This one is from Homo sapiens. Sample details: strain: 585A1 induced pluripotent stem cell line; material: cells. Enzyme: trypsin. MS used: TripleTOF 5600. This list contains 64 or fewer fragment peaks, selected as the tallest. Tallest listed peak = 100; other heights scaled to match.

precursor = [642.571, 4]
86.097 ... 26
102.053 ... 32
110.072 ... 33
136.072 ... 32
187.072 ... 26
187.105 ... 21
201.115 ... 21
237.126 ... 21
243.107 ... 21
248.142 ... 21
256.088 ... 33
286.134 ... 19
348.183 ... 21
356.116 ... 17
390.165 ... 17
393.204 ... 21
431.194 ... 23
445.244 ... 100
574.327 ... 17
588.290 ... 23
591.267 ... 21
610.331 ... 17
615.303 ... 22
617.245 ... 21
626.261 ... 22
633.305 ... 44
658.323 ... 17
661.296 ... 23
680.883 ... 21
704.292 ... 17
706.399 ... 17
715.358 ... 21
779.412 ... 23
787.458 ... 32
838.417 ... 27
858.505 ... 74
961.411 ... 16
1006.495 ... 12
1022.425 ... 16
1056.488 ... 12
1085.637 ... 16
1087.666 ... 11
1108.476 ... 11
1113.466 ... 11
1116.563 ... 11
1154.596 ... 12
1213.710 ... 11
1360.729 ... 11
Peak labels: 348.183 (y3), 445.244 (y4), 787.458 (y7), 858.505 (y8), 1085.637 (y10), 1213.710 (y11), 680.883 (y12 2+), 617.245 (b6-H2O), 86.097 (immonium L/I)
Sequences that fit:
1) YGEDGLAGESVEFQNLATLKPSNK 90%
Mods: none
Molecular formula: C112H175N29O40
Intensity explained: 29%
Cleavages seen: 7 of 23
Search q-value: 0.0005
Protein match: DNA-directed RNA polymerase II subunit RPB1 (POLR2A, P24928)
Taxon: Homo sapiens
Precursor neutral mass: 2566.255 Da